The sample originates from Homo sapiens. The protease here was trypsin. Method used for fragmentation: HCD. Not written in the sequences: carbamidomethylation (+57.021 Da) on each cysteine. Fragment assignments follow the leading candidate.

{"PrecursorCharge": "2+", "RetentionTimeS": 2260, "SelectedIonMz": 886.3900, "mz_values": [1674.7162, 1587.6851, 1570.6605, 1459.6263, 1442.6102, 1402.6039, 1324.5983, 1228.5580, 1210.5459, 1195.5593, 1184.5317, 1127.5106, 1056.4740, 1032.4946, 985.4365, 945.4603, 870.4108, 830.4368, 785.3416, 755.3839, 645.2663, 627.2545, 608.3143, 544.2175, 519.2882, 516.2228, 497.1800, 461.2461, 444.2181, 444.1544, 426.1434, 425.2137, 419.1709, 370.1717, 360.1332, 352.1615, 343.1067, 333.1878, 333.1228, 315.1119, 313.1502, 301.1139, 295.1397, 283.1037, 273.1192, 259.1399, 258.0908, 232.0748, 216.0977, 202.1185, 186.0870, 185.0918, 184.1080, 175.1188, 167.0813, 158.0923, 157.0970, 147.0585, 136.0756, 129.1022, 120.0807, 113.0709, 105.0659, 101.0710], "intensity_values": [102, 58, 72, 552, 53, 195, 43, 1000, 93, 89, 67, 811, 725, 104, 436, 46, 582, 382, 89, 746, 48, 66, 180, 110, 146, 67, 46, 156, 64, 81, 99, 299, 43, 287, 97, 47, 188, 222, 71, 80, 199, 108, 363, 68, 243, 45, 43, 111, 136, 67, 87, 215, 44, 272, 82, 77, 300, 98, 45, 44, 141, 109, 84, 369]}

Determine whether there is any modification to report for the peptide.
Yes, the peptide is modified: carbamylation on the N-terminus.

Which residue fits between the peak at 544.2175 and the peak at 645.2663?
The gap amounts to 101.0488; the matching residue is threonine (T) at residue mass 101.0477.

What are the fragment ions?
175.12,y1
333.19,y3
461.25,y4
608.31,y5
755.38,y6
870.41,y7
985.44,y8
1056.47,y9
1127.51,y10
1228.56,y11
544.22,b5
645.27,b6
158.09,y1-NH3
259.14,y2-NH3
444.22,y4-NH3
1210.55,y11-H2O
627.25,b6-H2O
113.07,a1
516.22,a5
186.09,int QG
216.10,int SQ
273.12,int SQG
101.07,immonium Q
120.08,immonium F

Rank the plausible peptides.
[Carbamyl]-PSQGMTAADDFFQGTR [confident, 99%]

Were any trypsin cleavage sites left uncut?
No, none.

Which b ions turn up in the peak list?
b5 and b6.